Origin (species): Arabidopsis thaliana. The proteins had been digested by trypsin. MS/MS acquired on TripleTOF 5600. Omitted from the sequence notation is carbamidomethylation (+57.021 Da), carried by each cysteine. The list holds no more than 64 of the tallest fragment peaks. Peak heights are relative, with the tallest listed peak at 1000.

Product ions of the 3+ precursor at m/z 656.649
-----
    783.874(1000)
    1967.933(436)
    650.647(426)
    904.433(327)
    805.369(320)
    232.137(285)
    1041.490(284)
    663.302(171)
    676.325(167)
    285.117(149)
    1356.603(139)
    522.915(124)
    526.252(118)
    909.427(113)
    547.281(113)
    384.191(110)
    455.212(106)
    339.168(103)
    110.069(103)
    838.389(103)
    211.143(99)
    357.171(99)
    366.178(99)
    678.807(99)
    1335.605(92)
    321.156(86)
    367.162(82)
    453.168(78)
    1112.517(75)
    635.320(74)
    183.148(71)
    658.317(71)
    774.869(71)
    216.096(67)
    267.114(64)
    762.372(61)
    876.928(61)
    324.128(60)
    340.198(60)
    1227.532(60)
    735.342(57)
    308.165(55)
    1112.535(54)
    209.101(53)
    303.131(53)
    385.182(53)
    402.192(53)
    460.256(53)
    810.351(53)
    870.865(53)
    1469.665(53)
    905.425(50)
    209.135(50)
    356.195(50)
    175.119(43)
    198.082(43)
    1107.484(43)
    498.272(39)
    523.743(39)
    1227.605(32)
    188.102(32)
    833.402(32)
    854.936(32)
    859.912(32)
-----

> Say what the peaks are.
175.119 -> y1, 232.137 -> y2, 460.256 -> y4, 547.281 -> y5, 676.325 -> y6, 805.369 -> y7, 904.433 -> y8, 1041.490 -> y9, 1112.535 -> y10, 1356.603 -> y12, 678.807 -> y12++, 1469.665 -> y13, 735.342 -> y13++, 783.874 -> y14++, 833.402 -> y15++, 876.928 -> y16++, 216.096 -> b2, 303.131 -> b3, 402.192 -> b4, 658.317 -> y6-H2O, 774.869 -> y14-H2O++, 285.117 -> b3-H2O, 384.191 -> b4-H2O, 838.389 -> b8-H2O, 909.427 -> b9-H2O, 523.743 -> b10-H2O++, 859.912 -> b16-H2O++, 188.102 -> a2, 650.647 -> precursor-H2O+++, 1967.933 -> precursor, 183.148 -> internal PI-CO, 209.101 -> internal AH, 211.143 -> internal PI, 324.128 -> internal DAH, 366.178 -> internal HVE, 455.212 -> internal PIED, 526.252 -> internal PIEDA, 110.069 -> Imm-H

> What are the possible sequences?
QSSVPIEDAHVEESLDGR
Match confidence: very strong, 99%